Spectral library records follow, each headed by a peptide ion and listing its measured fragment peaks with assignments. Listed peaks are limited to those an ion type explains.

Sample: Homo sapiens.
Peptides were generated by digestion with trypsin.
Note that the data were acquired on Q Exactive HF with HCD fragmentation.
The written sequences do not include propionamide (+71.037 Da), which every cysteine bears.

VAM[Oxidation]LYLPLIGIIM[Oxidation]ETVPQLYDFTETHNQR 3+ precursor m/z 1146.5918
[261.128,0.062] [int M[Oxidation]L]
[318.149,0.200] [b3]
[324.229,0.052] [int LPL]
[332.165,0.075] [int AM[Oxidation]L]
[381.249,0.071] [int PLIG]
[403.236,0.037] [a4]
[417.219,0.051] [y3]
[424.189,0.078] [int M[Oxidation]LY]
[431.234,0.137] [b4]
[494.334,0.104] [int PLIGI]
[495.227,0.064] [int AM[Oxidation]LY]
[530.300,0.053] [b5-CH4SO]
[554.279,0.054] [y4]
[566.302,0.087] [a5]
[594.296,0.189] [b5]
[607.415,0.085] [int PLIGII]
[655.328,0.094] [y5]
[679.387,0.061] [a6]
[707.379,0.129] [b6]
[784.367,0.054] [y6]
[824.887,0.104] [y13++]
[885.414,0.046] [y7]
[1032.480,0.150] [y8]
[1204.582,0.045] [y20++]
[1205.083,0.072] [y20++ isotope]
[1310.573,0.095] [y10]
[1334.196,0.071] [y23-CH4SO++]
[1357.681,0.048] [y23-NH3++]
[1366.196,0.190] [y23++]
[1366.693,0.377] [y23++ isotope]
[1422.746,0.033] [y24++]
[1631.749,0.057] [y13-NH3]
[1648.775,1.000] [y13]
[1747.855,0.096] [y14]
[1848.915,0.089] [y15]
[1977.925,0.056] [y16]
[2124.984,0.060] [y17]
[2174.048,0.032] [y18-CH4SO]
[2175.058,0.049] [y18-CH4SO isotope]
[2238.065,0.043] [y18]
Assignment confidence: very high, 99%

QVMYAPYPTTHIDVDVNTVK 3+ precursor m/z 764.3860
[110.072,0.464] [Imm-H]
[129.102,0.981] [y1-H2O]
[130.087,0.296] [y1-NH3]
[136.076,1.000] [Imm-Y]
[147.113,0.455] [y1]
[200.140,0.763] [a2]
[210.124,0.232] [b2-H2O]
[228.135,0.328] [b2]
[341.166,0.123] [b3-H2O]
[342.147,0.242] [b3-NH3]
[359.174,0.123] [b3]
[560.339,0.165] [y5]
[575.266,0.197] [b5-H2O]
[719.881,0.654] [y13++]
[774.431,0.134] [y7]
[801.412,0.154] [y14++]
[849.936,0.196] [y15++]
[850.433,0.230] [y15++ isotope]
[885.458,0.168] [y16++]
[889.465,0.319] [y8]
[1002.535,0.212] [y9]
[1139.598,0.198] [y10]
[1438.757,0.226] [y13]
Assignment confidence: very high, 99%

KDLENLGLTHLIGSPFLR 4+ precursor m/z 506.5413
[175.118,0.400] [y1]
[266.665,0.635] [y4++]
[288.204,0.240] [y2]
[435.270,0.410] [y3]
[520.308,0.265] [y9++]
[532.324,0.691] [y4]
[552.789,0.192] [b10-NH3++]
[561.300,0.187] [b10++]
[570.832,0.156] [y10++]
[583.271,0.815] [b5-NH3]
[600.299,0.565] [b5]
[655.883,0.498] [y12++]
[676.378,1.000] [y6]
[789.459,1.000] [y7]
[902.544,0.764] [y8]
Assignment confidence: very high, 99%

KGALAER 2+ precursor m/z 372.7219
[84.081,1.000] [Imm-K-NH3]
[86.097,0.094] [Imm-L/I]
[101.108,0.052] [a1]
[112.087,0.011] [Imm-R-NH3]
[158.093,0.020] [y1-NH3]
[169.097,0.041] [b2-NH3]
[175.119,0.133] [y1]
[186.124,0.014] [b2]
[240.134,0.033] [b3-NH3]
[242.150,0.016] [int GAL]
[287.135,0.016] [y2-NH3]
[304.162,0.011] [y2]
[313.188,0.012] [int GALA]
[358.173,0.024] [y3-NH3]
[363.718,0.012] [prec-H2O++]
[364.209,0.174] [prec-NH3++]
[375.199,0.064] [y3]
[488.284,0.070] [y4]
[559.320,0.123] [y5]
[599.319,0.015] [y6-NH3]
[616.341,0.596] [y6]
Assignment confidence: very high, 99%